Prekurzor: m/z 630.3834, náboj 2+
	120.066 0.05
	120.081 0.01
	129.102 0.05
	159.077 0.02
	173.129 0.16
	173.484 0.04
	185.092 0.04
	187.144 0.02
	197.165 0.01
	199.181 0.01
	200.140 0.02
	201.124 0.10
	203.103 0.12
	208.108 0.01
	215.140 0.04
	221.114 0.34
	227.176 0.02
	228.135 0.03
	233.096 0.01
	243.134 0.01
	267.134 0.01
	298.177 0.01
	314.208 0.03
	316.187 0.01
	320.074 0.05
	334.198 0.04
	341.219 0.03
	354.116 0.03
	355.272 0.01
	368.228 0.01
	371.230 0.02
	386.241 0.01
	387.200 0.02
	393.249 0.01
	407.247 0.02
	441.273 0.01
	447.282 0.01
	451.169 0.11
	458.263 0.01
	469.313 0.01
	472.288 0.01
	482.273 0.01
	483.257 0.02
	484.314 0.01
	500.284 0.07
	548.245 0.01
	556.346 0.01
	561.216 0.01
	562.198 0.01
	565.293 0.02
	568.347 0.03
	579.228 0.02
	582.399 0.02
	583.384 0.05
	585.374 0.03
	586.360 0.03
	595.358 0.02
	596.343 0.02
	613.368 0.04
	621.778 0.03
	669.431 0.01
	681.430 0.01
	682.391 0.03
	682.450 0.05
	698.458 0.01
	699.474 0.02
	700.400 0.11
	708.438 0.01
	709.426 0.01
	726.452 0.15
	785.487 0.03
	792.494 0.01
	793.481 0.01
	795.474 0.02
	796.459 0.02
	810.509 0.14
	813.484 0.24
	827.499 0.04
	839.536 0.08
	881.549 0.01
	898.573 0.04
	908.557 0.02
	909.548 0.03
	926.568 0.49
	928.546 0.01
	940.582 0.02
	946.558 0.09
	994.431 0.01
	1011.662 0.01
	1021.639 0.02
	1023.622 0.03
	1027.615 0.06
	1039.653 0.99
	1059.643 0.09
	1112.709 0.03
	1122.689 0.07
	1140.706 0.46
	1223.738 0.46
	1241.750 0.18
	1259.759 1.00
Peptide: SLIGSKNILITT [99%]
Formula: C56H102N14O18
Calculated mass: 1258.7497 Da
Matched intensity: 69%
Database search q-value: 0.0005
Neutral mass: 1258.752 Da
Assignments: y1 120.066; y2 221.114; y3 334.198; y4 447.282; y9 946.558; y10 1059.643; b2 201.124; b3 314.208; b4 371.230; b5 458.263; b6 586.360; b7 700.400; b8 813.484; b8 2+ 407.247; b9 926.568; b10 1039.653; b11 1140.706; y2-H2O 203.103; y3-H2O 316.187; y9-H2O 928.546; b6-H2O 568.347; b7-H2O 682.391; b8-H2O 795.474; b8-NH3 796.459; b9-H2O 908.557; b9-NH3 909.548; b10-H2O 1021.639; b11-H2O 1122.689; a2 173.129; a8 785.487; a9 898.573; a10 1011.662; a11 1112.709; prec 1259.759; IT-CO internal 187.144; LI-CO internal 199.181; NI-CO internal 200.140; IT internal 215.140; LI internal 227.176; NI internal 228.135; NIL internal 341.219; IGSK internal 386.241; GSKN internal 387.200; KNIL internal 469.313

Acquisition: The analysed material came from Homo sapiens. Digestion enzyme: none used. Instrument: Orbitrap Fusion.